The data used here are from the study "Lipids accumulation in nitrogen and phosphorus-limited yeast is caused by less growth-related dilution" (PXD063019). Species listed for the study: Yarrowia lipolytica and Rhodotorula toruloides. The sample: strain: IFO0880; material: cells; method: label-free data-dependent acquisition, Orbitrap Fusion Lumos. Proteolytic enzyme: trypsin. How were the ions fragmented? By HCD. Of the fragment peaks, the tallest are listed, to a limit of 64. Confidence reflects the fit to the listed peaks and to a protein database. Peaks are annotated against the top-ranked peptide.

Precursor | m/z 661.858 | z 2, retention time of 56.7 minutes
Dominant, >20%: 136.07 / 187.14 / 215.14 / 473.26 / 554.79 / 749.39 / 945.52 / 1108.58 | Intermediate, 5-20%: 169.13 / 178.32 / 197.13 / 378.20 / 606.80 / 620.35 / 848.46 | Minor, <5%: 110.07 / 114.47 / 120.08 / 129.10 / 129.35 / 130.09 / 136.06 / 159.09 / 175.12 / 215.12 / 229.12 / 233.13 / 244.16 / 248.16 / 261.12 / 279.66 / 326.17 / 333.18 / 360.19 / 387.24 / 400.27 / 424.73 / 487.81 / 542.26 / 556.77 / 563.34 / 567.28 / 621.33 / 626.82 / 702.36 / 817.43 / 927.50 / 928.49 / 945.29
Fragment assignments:
244.16 → y2
400.27 → y3
620.35 → y5
749.39 → y6
848.46 → y7
424.73 → y7++
945.52 → y8
473.26 → y8++
1108.58 → y9
554.79 → y9++
215.14 → b2
378.20 → b3
129.10 → y1-H2O
130.09 → y1-NH3
927.50 → y8-H2O
928.49 → y8-NH3
197.13 → b2-H2O
360.19 → b3-H2O
187.14 → a2
229.12 → internal-VE
233.13 → internal-YP-CO
261.12 → internal-YP
326.17 → internal-PVE
702.36 → internal-PVEGYR
136.07 → imm Y
Interpretation: TLYPVEGYRPK
Posterior probability: 0.99
Monoisotopic mass: 1321.7030 Da
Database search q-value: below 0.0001
Termini: one end was not made by the enzyme
Residues whose order the peaks leave open: T1-L2, G7-Y8, P10-K11